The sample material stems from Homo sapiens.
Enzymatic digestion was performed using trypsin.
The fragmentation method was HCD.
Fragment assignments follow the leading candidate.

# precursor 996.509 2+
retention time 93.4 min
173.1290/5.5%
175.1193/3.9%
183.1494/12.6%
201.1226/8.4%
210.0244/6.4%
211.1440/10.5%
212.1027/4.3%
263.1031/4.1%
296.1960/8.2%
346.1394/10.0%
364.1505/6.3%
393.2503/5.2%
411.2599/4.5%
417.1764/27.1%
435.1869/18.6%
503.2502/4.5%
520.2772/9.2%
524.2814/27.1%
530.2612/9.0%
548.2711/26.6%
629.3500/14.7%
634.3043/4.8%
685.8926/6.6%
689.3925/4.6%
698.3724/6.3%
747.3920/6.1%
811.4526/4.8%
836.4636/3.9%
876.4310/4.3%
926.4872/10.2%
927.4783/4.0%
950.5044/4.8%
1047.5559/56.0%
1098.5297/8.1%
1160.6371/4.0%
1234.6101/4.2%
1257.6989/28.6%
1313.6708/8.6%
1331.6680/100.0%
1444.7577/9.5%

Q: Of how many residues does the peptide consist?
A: Length: 19 residues.

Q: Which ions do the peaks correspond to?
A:
173.1290 internal TV-CO
183.1494 internal IP-CO
201.1226 internal TV
211.1440 internal IP
263.1031 b2+
346.1394 b3-H2O+
364.1505 b3+
417.1764 b4-H2O+
435.1869 b4+
520.2772 a5+
530.2612 b5-H2O+
548.2711 b5+
634.3043 y6+
747.3920 y7+
876.4310 y8+
1234.6101 y12+
1331.6680 y13+
1444.7577 y14+

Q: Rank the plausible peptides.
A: N[+0.9840]FTALIPGTTVEILDGDSK
Probability correct: 99%
Runners-up: none in contention

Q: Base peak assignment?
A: Peak at m/z 1331.6680, assigned y13+: the last 13 residues (PGTTVEILDGDSK), charge 1+.

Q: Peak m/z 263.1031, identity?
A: m/z: 263.1031 | Ion: b2+ | Description: the first 2 residues (NF), charge 1+